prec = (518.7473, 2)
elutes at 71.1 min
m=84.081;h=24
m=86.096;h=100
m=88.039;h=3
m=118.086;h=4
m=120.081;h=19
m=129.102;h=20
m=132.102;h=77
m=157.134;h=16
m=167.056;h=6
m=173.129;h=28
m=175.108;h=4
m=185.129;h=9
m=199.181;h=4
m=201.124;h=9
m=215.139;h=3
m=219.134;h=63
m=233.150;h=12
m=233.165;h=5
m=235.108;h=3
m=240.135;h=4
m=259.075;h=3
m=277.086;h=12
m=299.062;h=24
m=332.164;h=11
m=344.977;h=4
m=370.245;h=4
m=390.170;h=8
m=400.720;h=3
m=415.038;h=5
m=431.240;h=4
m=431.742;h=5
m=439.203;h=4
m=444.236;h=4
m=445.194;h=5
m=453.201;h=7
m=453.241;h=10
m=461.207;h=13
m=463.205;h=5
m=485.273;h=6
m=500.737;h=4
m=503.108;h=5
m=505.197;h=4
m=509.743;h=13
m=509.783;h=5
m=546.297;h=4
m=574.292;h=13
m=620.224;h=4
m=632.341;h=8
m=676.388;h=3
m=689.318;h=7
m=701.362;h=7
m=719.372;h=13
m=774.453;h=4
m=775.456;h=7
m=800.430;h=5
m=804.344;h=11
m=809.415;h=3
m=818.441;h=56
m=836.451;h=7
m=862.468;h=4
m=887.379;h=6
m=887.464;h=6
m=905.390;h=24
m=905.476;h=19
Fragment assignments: imm. L/I = 86.096; imm. D = 88.039; y(1)+ = 132.102; a(2)+ = 157.134; b(2)+ = 185.129; y(2)-H2O+ = 215.139; y(2)+ = 233.150; int M(ox)E-H2O = 259.075; int M(ox)E = 277.086; b(3)+ = 332.164; int IM(ox)E = 390.170; y(4)-H2O+ = 445.194; b(4)+ = 461.207; y(4)+ = 463.205; int M(ox)ELD = 505.197; precursor-H2O++ = 509.743; a(5)+ = 546.297; b(5)+ = 574.292; b(6)+ = 689.318; b(7)+ = 804.344; b(8)-H2O+ = 887.379; b(8)+ = 905.390
Proposed sequence: AIM(ox)ELDDTL 99%
Modifications: oxidation on M3; Mass error: +0.6 ppm; Share of listed intensity explained: 45%; Backbone bonds with an ion: 7 of 8; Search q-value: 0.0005; Precursor neutral mass: 1035.480 Da; Residues whose order the peaks leave open: A1-I2
Likely interfering peptide: KQLDFSVSI [z=2] - y(2)+ = 219.134; b(3)+ = 370.245; b(4)+ = 485.273; b(5)+ = 632.341; b(6)+ = 719.372; b(7)+ = 818.441; b(8)+ = 905.476

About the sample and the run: The sample derives from Homo sapiens. Conditions of this sample: run type: fraction series; strain: SK-N-MC expressing HLA-A*02:01; material: cells; health: Ewing sarcoma; treatment: interferon gamma; dose: 100 IU/mL; time: 24 h; extract: HLA class I peptides (bb7.2 immunoprecipitation); fraction: 4. The peptides were not produced by a protease digestion step. Acquired on Orbitrap Fusion with HCD.